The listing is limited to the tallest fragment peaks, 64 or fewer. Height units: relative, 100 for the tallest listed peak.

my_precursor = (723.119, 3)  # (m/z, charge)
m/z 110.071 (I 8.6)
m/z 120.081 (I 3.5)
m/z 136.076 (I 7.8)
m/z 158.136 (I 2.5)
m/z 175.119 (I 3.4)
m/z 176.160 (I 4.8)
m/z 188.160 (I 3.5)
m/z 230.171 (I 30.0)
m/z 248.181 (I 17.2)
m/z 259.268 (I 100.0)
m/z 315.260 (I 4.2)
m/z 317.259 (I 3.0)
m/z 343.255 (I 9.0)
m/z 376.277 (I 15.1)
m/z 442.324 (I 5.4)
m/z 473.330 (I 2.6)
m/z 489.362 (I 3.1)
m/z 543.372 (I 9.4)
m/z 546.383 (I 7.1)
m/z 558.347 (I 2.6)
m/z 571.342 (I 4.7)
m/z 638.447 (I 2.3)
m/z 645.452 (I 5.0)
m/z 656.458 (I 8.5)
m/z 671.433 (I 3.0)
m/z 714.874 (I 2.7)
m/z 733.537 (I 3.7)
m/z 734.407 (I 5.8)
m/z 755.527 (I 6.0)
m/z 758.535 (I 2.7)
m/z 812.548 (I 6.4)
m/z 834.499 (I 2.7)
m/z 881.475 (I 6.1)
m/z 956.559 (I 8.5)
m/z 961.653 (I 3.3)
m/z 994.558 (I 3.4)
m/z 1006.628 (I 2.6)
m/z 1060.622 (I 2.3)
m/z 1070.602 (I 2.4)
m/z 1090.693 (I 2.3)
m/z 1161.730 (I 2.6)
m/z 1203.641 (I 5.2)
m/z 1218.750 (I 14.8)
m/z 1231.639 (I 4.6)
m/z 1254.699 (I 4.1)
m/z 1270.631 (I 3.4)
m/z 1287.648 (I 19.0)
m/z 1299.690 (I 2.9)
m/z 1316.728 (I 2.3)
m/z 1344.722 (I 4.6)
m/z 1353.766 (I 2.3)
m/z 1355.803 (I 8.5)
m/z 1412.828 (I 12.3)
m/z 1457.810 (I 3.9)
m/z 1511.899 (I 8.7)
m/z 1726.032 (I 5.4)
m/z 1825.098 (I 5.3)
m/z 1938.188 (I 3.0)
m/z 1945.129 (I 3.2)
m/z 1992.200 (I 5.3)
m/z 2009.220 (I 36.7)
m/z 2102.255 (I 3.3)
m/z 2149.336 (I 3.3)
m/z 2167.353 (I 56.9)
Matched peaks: [(376.277, "y1 +K[+229.1629]"), (733.537, "y2 +K[+229.1629]"), (961.653, "y4 +EV"), (1090.693, "y5 +E"), (1161.730, "y6 +A"), (1218.750, "y7 +G"), (1355.803, "y8 +H"), (1412.828, "y9 +G"), (1511.899, "y10 +V"), (1726.032, "y12 +TI"), (1825.098, "y13 +V"), (343.255, "b1 +[+229.1629]-L"), (442.324, "b2 +V"), (543.372, "b3 +T"), (656.458, "b4 +I"), (755.527, "b5 +V"), (812.548, "b6 +G"), (1006.628, "b8 +HG"), (638.447, "b4-H2O"), (315.260, "a1"), (2167.353, "precursor"), (110.071, "immonium H"), (230.171, "whole tag")]
Sequence: [+229.1629]-LVTIVGHGAEEVK[+229.1629]K[+229.1629]
Estimated confidence: 0.99
Mods: a TMT 6/10/11-plex tag on the N-terminus, a TMT 6/10/11-plex tag on K13 and a TMT 6/10/11-plex tag on K14 | Chemical formula: C90[13C]12H174N21[15N]3O26 | Calculated mass: 2166.3345 Da | Matched intensity: 42% | Backbone bonds with an ion: 12 of 13 | Order taken from the database: E11-V12

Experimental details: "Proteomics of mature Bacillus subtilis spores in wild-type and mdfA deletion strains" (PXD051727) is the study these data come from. Material from Bacillus subtilis PY79 was analysed. Proteins were subjected to digestion with trypsin. Which instrument? Orbitrap Fusion.